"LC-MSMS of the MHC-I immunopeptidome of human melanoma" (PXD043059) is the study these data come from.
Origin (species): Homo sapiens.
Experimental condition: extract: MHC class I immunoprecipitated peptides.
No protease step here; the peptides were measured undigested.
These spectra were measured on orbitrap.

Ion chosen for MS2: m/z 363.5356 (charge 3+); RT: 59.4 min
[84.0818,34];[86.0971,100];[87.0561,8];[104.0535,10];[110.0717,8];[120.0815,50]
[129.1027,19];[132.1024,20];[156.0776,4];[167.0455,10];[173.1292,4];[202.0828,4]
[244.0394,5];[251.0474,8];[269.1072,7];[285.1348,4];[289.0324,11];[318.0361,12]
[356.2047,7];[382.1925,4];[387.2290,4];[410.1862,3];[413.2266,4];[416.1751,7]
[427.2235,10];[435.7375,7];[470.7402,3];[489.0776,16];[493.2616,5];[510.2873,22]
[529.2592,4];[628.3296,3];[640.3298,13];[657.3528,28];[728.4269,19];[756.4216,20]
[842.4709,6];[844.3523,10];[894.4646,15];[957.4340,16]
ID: KLMHFVNSL
Confidence: 0.99
Lower-ranked matches: none in contention
Formula: C50H81N13O12S
Explained intensity: 72%
Cleavages seen: 5 of 8
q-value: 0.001
Protein: Gamma-tubulin complex component 5 (TUBGCP5, Q96RT8)
Protein positions: 889-897
Protein's organism: Homo sapiens
Neutral mass: 1087.585 Da
Fragment matches: {"immonium L/I": 86.0971, "immonium F": 120.0815, "immonium K-17": 84.0818, "b5": 657.3528, "b4": 510.2873, "y1": 132.1024, "b6": 756.4216, "a6": 728.4269, "b5-17": 640.3298, "immonium M": 104.0535, "b7-17^2": 427.2235, "immonium H": 110.0717, "immonium N": 87.0561, "int MH": 269.1072, "b3-17": 356.2047, "b7^2": 435.7375, "int MHF": 416.1751, "b4-17": 493.2616, "int LMH": 382.1925, "int NS": 202.0828, "int LMHF": 529.2592, "int HF": 285.1348, "b8-17^2": 470.7402}